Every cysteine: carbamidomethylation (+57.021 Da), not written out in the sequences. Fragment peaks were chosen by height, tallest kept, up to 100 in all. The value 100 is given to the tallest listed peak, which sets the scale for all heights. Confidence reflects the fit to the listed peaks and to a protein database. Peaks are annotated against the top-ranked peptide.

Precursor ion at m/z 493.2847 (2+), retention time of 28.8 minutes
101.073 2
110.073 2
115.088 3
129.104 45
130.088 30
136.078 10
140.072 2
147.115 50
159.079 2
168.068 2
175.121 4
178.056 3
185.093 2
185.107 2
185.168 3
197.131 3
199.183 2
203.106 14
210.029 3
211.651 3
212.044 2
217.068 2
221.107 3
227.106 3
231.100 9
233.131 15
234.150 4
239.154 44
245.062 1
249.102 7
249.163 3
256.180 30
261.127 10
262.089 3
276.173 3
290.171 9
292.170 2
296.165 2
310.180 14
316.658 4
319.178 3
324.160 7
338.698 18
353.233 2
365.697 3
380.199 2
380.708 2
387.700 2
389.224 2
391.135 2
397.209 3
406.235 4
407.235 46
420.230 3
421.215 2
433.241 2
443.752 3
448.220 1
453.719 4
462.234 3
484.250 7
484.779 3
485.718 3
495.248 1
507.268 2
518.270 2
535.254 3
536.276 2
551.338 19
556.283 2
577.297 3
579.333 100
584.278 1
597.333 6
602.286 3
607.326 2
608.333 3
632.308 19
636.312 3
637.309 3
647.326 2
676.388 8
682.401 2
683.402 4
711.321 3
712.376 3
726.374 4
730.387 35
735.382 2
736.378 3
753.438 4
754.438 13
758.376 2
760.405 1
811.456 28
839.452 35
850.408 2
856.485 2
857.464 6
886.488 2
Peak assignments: y1 147.115 | y2 310.180 | y3 407.235 | y4 536.276 | y6 730.387 | y6²⁺ 365.697 | y7 886.488 | y7²⁺ 443.752 | b2 256.180 | b3 353.233 | b5 579.333 | b5²⁺ 290.171 | b6 676.388 | b6²⁺ 338.698 | b7 839.452 | b7²⁺ 420.230 | y1-H2O 129.104 | y1-NH3 130.088 | y2-H2O 292.170 | y3-H2O 389.224 | y4-H2O 518.270 | y6-H2O 712.376 | b2-NH3 239.154 | a5 551.338 | a7 811.456 | int PE 227.106 | int PY-CO 233.131 | int PY 261.127 | int PPE 324.160 | int PPEP 421.215 | int PPEPY 584.278 | Y immonium 136.078
First choice: VRPPEPYK
Estimated probability: 0.99
Other contenders: none found
Calculated monoisotopic mass: 984.5393 Da; Mass error: +15.8 ppm; Bonds covered: 7 of 7; Neutral mass: 984.555 Da; Termini: one end was not made by the enzyme; Residues the ladder does not order: none

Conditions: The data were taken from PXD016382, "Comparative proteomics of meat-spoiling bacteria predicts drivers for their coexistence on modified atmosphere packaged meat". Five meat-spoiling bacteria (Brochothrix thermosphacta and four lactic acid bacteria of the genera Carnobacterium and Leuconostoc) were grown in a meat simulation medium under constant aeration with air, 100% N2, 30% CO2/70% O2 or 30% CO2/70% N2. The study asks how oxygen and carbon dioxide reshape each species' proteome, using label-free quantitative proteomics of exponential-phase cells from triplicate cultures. Experimental condition: material: bacterial cells; medium: meat simulation medium; time: exponential growth phase. The enzyme used for digestion was trypsin. The peptide ions were fragmented by HCD; the mass spectrometer was Q Exactive HF-X.